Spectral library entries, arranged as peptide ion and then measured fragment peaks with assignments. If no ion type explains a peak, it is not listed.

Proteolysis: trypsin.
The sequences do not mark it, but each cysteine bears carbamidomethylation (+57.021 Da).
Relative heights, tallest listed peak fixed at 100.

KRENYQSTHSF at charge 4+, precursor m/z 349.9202
110.074	43	immonium H
136.078	73	immonium Y
166.083	16	y1
253.113	18	y2
256.134	28	b4-NH3++
345.670	38	prec-NH3++++
372.161	32	y3-H2O
390.181	36	y3
400.195	25	int REN
414.244	13	b3
473.218	18	y4-H2O
491.234	30	y4
511.260	100	b4-NH3
528.289	45	b4
560.247	27	y5-H2O
578.262	96	y5
674.336	40	b5-NH3
689.289	40	y6-NH3
691.342	61	b5
802.395	34	b6-NH3
Probability correct: 0.99

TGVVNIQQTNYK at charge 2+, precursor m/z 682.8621
101.071	5	immonium Q
129.102	18	y1-H2O
130.087	16	y1-NH3
131.082	9	a2
136.076	19	immonium Y
147.113	22	y1
159.077	52	b2
171.149	10	int VV-CO
199.144	5	int VV
200.139	5	int NI-CO
214.119	16	int VN
216.098	5	int TN
228.134	5	int NI
230.149	3	a3
257.124	5	int QQ
258.145	100	b3
310.177	10	y2
313.189	3	int VVN
329.220	5	a4
344.154	3	int QTN
357.211	3	b4
424.219	9	y3
454.231	16	b5-NH3
525.264	28	y4
584.338	6	b6
653.323	18	y5
763.370	11	y6-H2O
781.385	39	y6
894.472	21	y7
991.478	9	y8-NH3
1008.513	42	y8
1107.582	22	y9
Probability correct: 0.99

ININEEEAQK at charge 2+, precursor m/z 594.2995
84.081	8	immonium K-NH3
86.096	100	immonium L/I
87.055	4	immonium N
101.071	2	immonium Q
129.102	5	y1-H2O
130.086	2	y1-NH3
147.113	8	y1
200.139	11	a2
211.107	6	b2-NH3
228.134	32	b2
257.160	2	y2-H2O
258.144	2	y2-NH3
275.172	2	y2
346.208	5	y3
475.249	4	y4
604.294	5	y5
715.326	2	y6-H2O
733.335	5	y6
830.350	2	y7-NH3
847.382	15	y7
960.472	10	y8
1074.503	5	y9
Probability correct: 0.99